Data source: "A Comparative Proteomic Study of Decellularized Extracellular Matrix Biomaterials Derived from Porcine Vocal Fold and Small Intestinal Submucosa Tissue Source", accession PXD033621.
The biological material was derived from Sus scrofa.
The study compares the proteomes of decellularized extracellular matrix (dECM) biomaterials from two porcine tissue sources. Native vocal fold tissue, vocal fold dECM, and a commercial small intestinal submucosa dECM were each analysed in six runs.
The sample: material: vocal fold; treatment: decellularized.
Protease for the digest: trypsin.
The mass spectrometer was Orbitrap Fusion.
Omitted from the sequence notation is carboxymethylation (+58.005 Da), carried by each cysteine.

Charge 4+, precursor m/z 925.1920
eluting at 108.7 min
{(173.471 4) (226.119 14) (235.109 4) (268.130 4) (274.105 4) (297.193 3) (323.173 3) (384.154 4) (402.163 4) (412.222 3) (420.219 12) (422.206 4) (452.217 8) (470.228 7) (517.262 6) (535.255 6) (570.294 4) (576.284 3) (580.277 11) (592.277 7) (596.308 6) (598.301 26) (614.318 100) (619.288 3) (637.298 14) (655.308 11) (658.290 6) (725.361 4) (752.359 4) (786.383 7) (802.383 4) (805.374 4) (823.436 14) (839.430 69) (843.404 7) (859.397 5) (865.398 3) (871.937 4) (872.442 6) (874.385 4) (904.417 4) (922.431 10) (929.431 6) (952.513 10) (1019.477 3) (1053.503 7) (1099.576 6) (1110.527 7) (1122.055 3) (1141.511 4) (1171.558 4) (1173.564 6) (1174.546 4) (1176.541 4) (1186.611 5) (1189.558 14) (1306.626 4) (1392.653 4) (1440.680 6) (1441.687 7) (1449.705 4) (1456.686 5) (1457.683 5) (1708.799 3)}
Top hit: TGDAGPVGPP(ox)GPP(ox)GPPGPP(ox)GPPSGGFDFSFLPQPP(ox)QEK
Match confidence: speculative, 25%
Next best: TGDAGPVGPP(ox)GPP(ox)GPP(ox)GPPGPPSGGFDFSFLPQPP(ox)QEK (speculative, 10%); something unlisted (fair, 65%)
Same sequence; the site is what is uncertain.
Measured neutral mass: 3696.739 Da
Assigned peaks for the leading candidate:
614.32: y5
839.43: y7
226.12: int(PQ)
637.30: b8-H2O
1189.56: b14
420.22: y7^2
580.28: b7-H2O
655.31: b8
922.43: b11
952.51: y8
452.22: int(P(ox)GPPS)
1441.69: b17 13C
1440.68: b17
517.26: y4
535.26: int(PP(ox)GPP(ox)G)
596.31: y5-H2O
1099.58: y9
1186.61: y10
402.16: b5
268.13: int(GPP(ox))
235.11: int(FS)
384.15: b5-H2O
422.21: int(P(ox)GPPG)
752.36: b9
904.42: b11-H2O
274.11: b3
1171.56: b14-H2O
323.17: int(PQP)
1019.48: b12
865.40: b10